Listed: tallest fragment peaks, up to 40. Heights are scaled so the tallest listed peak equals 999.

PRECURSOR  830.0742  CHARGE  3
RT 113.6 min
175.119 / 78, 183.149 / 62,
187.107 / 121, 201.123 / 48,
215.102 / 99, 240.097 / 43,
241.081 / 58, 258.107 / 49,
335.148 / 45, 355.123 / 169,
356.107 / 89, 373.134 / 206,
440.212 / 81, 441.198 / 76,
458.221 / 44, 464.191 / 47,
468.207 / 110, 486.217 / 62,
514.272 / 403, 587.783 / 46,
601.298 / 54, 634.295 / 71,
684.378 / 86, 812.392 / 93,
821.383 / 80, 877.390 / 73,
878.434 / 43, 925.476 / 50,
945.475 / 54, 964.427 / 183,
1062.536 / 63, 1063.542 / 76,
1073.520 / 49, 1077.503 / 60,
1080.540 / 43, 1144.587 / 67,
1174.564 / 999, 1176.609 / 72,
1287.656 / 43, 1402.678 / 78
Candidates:
  FPAVGEPNIQQYAQNM[Oxidation]GLPQNR (90%)
Formula: C108H166N32O34S
Theoretical neutral mass: 2487.1965 Da
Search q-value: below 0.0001
Protein: UDP-N-acetylglucosamine--peptide N-acetylglucosaminyltransferase 110 kDa subunit (Ogt, Q8CGY8)
Residues: 878-899
Species: Mus musculus
Measured neutral mass: 2487.201 Da
Labelled peaks:
175.12 y1
514.27 y4
601.30 b6
684.38 y6
812.39 b8
925.48 b9
1073.52 y9
Another precursor seems to contribute: QEDIPISGWAVEC[Carbamidomethyl]R (2+), giving b2 258.11, y2 335.15, b3 373.13, y3 464.19, b4 486.22, y5 634.30, y8 964.43, y10 1174.56, y11 1287.66, y12 1402.68

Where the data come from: The sample was sourced from Mus musculus. Experimental condition: treatment: proximity labeling with Lamp1 bait. The sample was digested using trypsin. Spectra were recorded on Q Exactive using HCD fragmentation.